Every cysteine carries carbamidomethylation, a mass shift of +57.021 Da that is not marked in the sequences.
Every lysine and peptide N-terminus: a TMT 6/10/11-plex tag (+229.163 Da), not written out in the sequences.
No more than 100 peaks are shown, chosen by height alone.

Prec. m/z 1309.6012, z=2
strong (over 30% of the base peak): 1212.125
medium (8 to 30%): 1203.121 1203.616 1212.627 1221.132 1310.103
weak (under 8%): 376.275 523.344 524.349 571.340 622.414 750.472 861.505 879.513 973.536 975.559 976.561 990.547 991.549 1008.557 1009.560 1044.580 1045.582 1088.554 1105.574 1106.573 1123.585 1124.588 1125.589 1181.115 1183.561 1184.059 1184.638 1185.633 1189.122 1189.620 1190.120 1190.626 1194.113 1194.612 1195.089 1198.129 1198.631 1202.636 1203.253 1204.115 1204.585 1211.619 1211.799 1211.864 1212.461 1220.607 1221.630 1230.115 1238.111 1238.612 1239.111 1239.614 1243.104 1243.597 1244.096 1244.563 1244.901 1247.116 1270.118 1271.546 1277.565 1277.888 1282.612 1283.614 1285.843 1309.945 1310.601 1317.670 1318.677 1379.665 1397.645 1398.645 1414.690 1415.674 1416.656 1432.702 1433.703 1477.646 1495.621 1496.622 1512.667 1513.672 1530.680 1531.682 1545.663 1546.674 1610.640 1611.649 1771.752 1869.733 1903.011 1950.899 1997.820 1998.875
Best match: NINT(+79.97)FRS(+79.97)GTDDEEQVFK (0.35); else NINTFRS(+79.97)GT(+79.97)DDEEQVFK (0.15); else NINT(+79.97)FRSGT(+79.97)DDEEQVFK (0.10)
These differ only in where the modification sits.
Observed mass: 2617.188 Da
Assigned peaks (top candidate):
y1+ 376.28
y2+ 523.34
y2+ isotope 524.35
b3+ 571.34
y3+ 622.41
y4+ 750.47
y5-H2O+ 861.51
y5+ 879.51
y6-H2O+ 990.55
y6-H2O+ isotope 991.55
y6+ 1008.56
y6+ isotope 1009.56
y7-H2O+ 1105.57
y7-H2O+ isotope 1106.57
y7+ 1123.59
y7+ isotope 1124.59
y7+ 2nd isotope 1125.59
y8-H2O+ 1220.61
y8+ 1238.61
y8+ isotope 1239.61
b9-H3PO4+ 1282.61
b9-H3PO4+ isotope 1283.61
y10-NH3+ 1379.67
b10-H3PO4+ 1397.65
b10-H3PO4+ isotope 1398.65
b10+ 1495.62
b10+ isotope 1496.62
b11-H3PO4+ 1512.67
b11-H3PO4+ isotope 1513.67
y11-H2O+ 1545.66
y11-NH3+ 1546.67
b11+ 1610.64
b11+ isotope 1611.65

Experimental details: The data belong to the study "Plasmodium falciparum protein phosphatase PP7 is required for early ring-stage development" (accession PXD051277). Sampled organism(s): Plasmodium falciparum 3D7. Conditions of this sample: strain: 3D7 DiCre PP7-HA:loxP; material: schizonts (saponin-lysed parasite pellet); medium: RPMI 1640 with Albumax II in human erythrocytes; extract: SMOAC phosphopeptide enrichment, basic reversed-phase fractionation; tmt channels: vehicle (DMSO) vs rapamycin-induced PP7 disruption, 5 each; fraction: fraction 4. Enzyme used for proteolysis: trypsin. Run on Orbitrap Eclipse, fragmented with CID.